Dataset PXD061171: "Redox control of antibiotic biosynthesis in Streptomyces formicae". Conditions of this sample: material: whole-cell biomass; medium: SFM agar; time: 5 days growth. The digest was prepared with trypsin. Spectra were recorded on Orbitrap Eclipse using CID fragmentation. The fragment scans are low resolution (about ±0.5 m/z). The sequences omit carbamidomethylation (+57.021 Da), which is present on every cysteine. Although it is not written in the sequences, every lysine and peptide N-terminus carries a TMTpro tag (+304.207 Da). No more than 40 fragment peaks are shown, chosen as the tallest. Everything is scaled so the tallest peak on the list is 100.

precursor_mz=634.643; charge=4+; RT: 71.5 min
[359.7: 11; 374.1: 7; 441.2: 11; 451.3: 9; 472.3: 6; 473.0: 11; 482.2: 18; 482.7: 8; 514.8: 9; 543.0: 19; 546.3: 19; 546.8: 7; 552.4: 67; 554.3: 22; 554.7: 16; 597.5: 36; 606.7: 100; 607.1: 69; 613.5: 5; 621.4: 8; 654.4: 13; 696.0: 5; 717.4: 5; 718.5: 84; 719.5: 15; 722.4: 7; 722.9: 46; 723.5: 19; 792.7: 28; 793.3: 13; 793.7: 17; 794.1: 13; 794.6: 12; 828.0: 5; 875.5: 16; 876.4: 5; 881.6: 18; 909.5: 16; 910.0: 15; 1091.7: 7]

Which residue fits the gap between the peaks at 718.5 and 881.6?
Peak-to-peak difference 163.1; matches tyrosine (Y), residue mass 163.1.

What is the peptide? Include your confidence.
- VTALADKHPLYPGLK - 99%

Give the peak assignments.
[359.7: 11 y4^2; 374.1: 7 unknown; 441.2: 11 y5^2; 451.3: 9 y1; 472.3: 6 unknown; 473.0: 11 unknown; 482.2: 18 unknown; 482.7: 8 b8^3; 514.8: 9 b9^3; 543.0: 19 unknown; 546.3: 19 y7^2 or y2-H2O; 546.8: 7 unknown; 552.4: 67 b10^3; 554.3: 22 unknown; 554.7: 16 y9^3; 597.5: 36 unknown; 606.7: 100 unknown; 607.1: 69 b11^3; 613.5: 5 unknown; 621.4: 8 y3; 654.4: 13 b7^2 or y12^3; 696.0: 5 b14^3; 717.4: 5 unknown; 718.5: 84 y4; 719.5: 15 y4 isotope; 722.4: 7 unknown; 722.9: 46 b8^2; 723.5: 19 unknown; 792.7: 28 unknown; 793.3: 13 unknown; 793.7: 17 unknown; 794.1: 13 unknown; 794.6: 12 unknown; 828.0: 5 b10^2; 875.5: 16 b6; 876.4: 5 b6 isotope; 881.6: 18 y5; 909.5: 16 b11^2; 910.0: 15 unknown; 1091.7: 7 y7]

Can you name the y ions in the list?
y1, y3, y4, y5, y7 and y9.